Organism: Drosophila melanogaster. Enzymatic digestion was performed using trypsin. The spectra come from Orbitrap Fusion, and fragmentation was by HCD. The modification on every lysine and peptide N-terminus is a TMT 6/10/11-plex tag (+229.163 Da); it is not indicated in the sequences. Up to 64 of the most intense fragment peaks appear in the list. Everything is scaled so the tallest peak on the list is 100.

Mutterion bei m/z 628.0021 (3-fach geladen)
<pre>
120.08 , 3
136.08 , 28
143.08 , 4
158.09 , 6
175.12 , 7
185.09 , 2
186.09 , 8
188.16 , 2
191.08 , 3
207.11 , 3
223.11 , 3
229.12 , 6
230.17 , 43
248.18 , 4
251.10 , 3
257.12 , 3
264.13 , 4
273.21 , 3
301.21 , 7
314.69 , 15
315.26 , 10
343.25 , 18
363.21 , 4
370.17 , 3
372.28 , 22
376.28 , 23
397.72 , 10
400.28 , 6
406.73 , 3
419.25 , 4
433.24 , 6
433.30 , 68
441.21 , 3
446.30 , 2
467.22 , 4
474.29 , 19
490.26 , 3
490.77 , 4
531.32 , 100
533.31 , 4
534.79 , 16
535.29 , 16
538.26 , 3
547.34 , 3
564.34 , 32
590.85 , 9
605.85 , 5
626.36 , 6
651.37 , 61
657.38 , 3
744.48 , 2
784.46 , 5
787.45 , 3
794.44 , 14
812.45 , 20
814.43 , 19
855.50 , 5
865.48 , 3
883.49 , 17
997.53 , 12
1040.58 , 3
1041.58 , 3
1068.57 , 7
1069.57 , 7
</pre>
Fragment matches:
- y1 +K, 376.28
- y2 +G, 433.30
- y3 +M, 564.34
- y4 +S, 651.37
- y5 +Y, 814.43
- b1 +L, 343.25
- b2 +M, 474.29
- b3 +G, 531.32
- b6 +PPS, 812.45
- b7 +A, 883.49
- b8 +N, 997.53
- b9 +A, 1068.57
- b6-H2O, 794.44
- b7-H2O, 865.48
- a1, 315.26
- a2, 446.30
- a6, 784.46
- a7, 855.50
- a9, 1040.58
- int(AN-CO), 158.09
- int(PS), 185.09
- int(AN), 186.09
- int(YS-CO), 223.11
- int(YS), 251.10
- int(ANA), 257.12
- int(PSAN), 370.17
- int(PSANA), 441.21
- int(PPSAN), 467.22
- int(PPSANA), 538.26
- Imm-Y, 136.08
- cleaved tag, 230.17
- a9 13C, 1041.58
- b9 13C, 1069.57
Interpretation: LMGPPSANAYSMGK, probability 0.99
Mods: only the fixed ones; Formula: C77[13C]8H138N18[15N]2O23S2; Calculated monoisotopic mass: 1880.9894 Da; Precursor mass error: -2.6 ppm; Share of listed intensity explained: 75%; Protein: RH72958p (Dmel\CG2076, Q9VZ34); Protein positions: 66-79; Taxon: Drosophila melanogaster; Precursor neutral mass: 1880.984 Da